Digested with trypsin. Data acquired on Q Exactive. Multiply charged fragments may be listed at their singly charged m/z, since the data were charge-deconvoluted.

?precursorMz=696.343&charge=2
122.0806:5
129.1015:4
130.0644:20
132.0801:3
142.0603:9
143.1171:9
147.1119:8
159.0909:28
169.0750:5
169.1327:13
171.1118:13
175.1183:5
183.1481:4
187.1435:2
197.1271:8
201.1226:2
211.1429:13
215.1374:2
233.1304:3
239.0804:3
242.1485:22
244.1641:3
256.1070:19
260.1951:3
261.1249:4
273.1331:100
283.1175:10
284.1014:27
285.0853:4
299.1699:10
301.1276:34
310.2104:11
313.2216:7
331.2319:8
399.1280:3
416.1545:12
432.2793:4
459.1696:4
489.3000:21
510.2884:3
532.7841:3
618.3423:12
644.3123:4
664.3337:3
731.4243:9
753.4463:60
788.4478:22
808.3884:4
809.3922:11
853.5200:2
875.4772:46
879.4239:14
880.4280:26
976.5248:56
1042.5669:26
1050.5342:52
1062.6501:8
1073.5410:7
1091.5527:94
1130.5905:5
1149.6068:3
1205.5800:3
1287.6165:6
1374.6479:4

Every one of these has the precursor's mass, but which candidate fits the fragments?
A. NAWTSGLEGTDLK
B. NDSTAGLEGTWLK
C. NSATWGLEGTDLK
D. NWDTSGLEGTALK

Option D: NWDTSGLEGTALK. Matched b and y ions: 2 for A, 2 for B, 2 for C and 13 for D.

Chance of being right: 0.99
Fragment ions:
y1-H2O+	129.1015
int(GL-CO)	143.1171
y1+	147.1119
W immonium	159.0909
int(GL)	171.1118
y2+	260.1951
a2+	273.1331
b2-H2O+	283.1175
b2-NH3+	284.1014
b2+	301.1276
y3-H2O+	313.2216
y3+	331.2319
b3-NH3+	399.1280
b3+	416.1545
y4+	432.2793
y5+	489.3000
y6+	618.3423
y7+	731.4243
y8+	788.4478
y9+	875.4772
y10+	976.5248
y11-H2O+	1073.5410
y11+	1091.5527